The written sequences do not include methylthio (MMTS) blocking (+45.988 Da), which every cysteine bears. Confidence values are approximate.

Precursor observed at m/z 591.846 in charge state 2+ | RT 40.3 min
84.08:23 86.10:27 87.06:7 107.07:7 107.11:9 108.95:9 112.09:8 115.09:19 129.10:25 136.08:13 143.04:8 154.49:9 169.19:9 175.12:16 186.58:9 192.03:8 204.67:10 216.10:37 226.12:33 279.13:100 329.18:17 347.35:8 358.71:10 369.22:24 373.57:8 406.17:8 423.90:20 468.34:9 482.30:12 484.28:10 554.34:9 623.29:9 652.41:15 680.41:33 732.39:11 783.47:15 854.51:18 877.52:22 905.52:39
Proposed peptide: TGGLDLVVVPGR, probability 0.90
Modifications: none | Calculated monoisotopic mass: 1181.6768 Da | Observed mass: 1181.677 Da | Residues whose order the peaks leave open: T1-G3, D5-V9, P10-G11
Labelled peaks:
  86.10 imm L/I
  112.09 imm R-NH3
  175.12 y1
  216.10 b3
  329.18 b4
  854.51 b9

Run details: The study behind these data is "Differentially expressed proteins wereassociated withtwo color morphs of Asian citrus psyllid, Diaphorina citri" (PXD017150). Derived from Diaphorina citri. Whole psyllids cryoground, TCA/acetone precipitation, urea/TEAB resuspension, DTT reduction, MMTS alkylation, trypsin digestion, MCX SPE cleanup; LC-MS/MS on a Q Exactive. Cleaved with trypsin. Tandem mass spectra were obtained on Q Exactive.